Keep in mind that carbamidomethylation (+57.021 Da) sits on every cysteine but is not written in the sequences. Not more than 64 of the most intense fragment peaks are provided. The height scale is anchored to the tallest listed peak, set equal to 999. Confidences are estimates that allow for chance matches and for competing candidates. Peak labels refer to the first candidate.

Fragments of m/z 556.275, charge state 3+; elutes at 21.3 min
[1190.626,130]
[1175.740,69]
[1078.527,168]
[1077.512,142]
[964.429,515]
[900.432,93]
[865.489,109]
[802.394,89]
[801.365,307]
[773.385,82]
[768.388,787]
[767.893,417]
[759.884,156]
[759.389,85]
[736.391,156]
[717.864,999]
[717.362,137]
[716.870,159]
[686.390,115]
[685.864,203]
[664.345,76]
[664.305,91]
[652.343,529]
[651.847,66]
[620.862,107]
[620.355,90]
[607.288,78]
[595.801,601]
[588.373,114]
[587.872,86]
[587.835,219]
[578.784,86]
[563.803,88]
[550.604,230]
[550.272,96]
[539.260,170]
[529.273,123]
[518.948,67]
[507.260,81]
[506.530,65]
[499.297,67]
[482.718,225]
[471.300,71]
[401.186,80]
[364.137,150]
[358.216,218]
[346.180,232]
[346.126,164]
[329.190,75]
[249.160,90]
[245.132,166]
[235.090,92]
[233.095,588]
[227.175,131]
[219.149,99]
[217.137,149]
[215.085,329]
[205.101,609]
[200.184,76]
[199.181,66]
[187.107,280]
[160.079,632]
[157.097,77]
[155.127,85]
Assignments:
mz,ion
155.13,y1
329.19,y3
664.31,y6
801.37,y7
401.19,y7(2+)
964.43,y8
482.72,y8(2+)
1077.51,y9
539.26,y9(2+)
595.80,y10(2+)
652.34,y11(2+)
717.86,y12(2+)
768.39,y13(2+)
233.10,b2
364.14,b3
900.43,y8-CH4SO
507.26,y9-CH4SO(2+)
563.80,y10-CH4SO(2+)
685.86,y12-CH4SO(2+)
736.39,y13-CH4SO(2+)
759.39,y13-H2O(2+)
215.09,b2-H2O
346.13,b3-H2O
205.10,a2
550.27,prec-H2O(3+)
550.60,prec-NH3(3+)
199.18,LL-CO internal
217.14,ML-CO internal
227.18,LL internal
245.13,ML internal
346.18,TML internal
358.22,MLL internal
471.30,MLLL internal
Peptide call: MTMLLLYHSTM[Oxidation]SSK[Label:13C(6)15N(2)], firm, 99%
Modifications: oxidation on M11 and a heavy SILAC label on K14 | Calculated monoisotopic mass: 1665.8020 Da | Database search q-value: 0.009 | Observed mass: 1665.803 Da | Order not shown by the fragments: S9-M11

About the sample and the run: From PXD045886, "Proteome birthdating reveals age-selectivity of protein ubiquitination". Species sampled: Homo sapiens. The protein sample was treated with trypsin for digestion. Mass spectrometer: Orbitrap Fusion Lumos. Fragmentation method: HCD.